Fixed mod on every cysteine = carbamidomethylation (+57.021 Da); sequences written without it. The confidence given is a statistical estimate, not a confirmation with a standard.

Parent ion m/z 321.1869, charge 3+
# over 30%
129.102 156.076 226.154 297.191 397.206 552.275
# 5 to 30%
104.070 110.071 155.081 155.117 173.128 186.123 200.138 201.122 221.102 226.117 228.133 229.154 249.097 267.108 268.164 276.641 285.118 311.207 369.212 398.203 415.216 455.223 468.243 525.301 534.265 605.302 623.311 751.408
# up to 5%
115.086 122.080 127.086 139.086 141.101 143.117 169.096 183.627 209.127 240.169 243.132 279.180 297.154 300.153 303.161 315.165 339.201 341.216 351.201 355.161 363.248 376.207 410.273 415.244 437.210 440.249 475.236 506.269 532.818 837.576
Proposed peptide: LPKAPGLEH
Posterior probability: 0.99
Modified residues: none | Theoretical neutral mass: 960.5393 Da | Error: -0.4 ppm | Explained intensity: 62% | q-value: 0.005
Ion assignments: immonium H (110.071), internal PG-CO (127.086), internal AP-CO (141.101), internal PG (155.081), y1 (156.076), internal AP (169.096), internal KA (200.138), internal APG (226.117), internal PK (226.154), internal LE (243.132), y2-H2O (267.108), internal PGL (268.164), y5^2 (276.641), y2 (285.118), internal PKA (297.191), internal GLE (300.153), internal APGL (339.201), y7^2 (376.207), internal PGLE (397.206), y3 (398.203), b4 (410.273), y4-H2O (437.210), y4 (455.223), y5-H2O (534.265), y5 (552.275), y6-H2O (605.302), y6 (623.311), y7 (751.408)

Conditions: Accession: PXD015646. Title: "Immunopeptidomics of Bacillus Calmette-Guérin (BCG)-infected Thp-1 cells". PMA-differentiated THP-1 cells infected with BCG-GFP; lysis, immunoprecipitation with W6/32 (HLA class I), acid elution, RP-HPLC cleanup into two pooled fractions (odd/even); nanoLC-MS/MS on Orbitrap Fusion Lumos, HCD, searched with no enzyme specificity. Recorded for this sample: organism: Homo sapiens infected with Mycobacterium bovis BCG; strain: THP-1; material: macrophage-like cells (PMA-differentiated); treatment: infection with BCG-GFP; extract: HLA class I-bound peptides (W6/32 immunoprecipitation); fraction: pooled even HPLC fractions. No enzymatic digestion preceded the measurement of these peptides. Instrument | Orbitrap Fusion Lumos.